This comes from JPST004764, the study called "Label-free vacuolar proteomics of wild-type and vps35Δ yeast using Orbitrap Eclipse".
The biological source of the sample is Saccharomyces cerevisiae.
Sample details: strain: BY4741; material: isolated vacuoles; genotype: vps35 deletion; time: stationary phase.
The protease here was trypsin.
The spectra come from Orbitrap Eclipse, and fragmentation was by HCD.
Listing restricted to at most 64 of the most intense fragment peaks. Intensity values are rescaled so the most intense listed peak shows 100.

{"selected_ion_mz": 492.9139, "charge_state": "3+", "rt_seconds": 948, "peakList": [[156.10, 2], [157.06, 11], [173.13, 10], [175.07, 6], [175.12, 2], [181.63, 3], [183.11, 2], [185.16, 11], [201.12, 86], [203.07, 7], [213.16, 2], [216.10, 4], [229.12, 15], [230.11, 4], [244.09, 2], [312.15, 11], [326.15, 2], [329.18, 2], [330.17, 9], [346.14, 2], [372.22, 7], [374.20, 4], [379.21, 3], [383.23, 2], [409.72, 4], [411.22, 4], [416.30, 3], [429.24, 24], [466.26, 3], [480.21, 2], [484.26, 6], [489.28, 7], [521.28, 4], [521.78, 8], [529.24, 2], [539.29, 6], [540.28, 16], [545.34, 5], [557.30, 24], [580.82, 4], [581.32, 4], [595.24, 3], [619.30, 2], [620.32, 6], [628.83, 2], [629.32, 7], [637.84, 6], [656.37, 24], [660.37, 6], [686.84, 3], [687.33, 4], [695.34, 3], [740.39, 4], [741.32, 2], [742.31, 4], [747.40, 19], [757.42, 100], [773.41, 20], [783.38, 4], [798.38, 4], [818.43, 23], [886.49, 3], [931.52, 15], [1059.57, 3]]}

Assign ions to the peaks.
- y3 +LRK, 416.30
- y4 +E, 545.34
- y5 +D, 660.37
- y6 +S, 747.40
- y6++, 374.20
- y7 +A, 818.43
- y7++, 409.72
- y8 +L, 931.52
- y8++, 466.26
- y9 +Q, 1059.57
- y10++ +T, 580.82
- y11++ +N, 637.84
- y12++ +D, 695.34
- b2 +SD, 203.07
- y9-H2O++, 521.28
- y9-NH3++, 521.78
- y11-H2O++, 628.83
- y11-NH3++, 629.32
- y12-NH3++, 686.84
- a2, 175.07
- y10++ M+1, 581.32

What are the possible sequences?
SDNTQLASDELRK, almost certain, 99%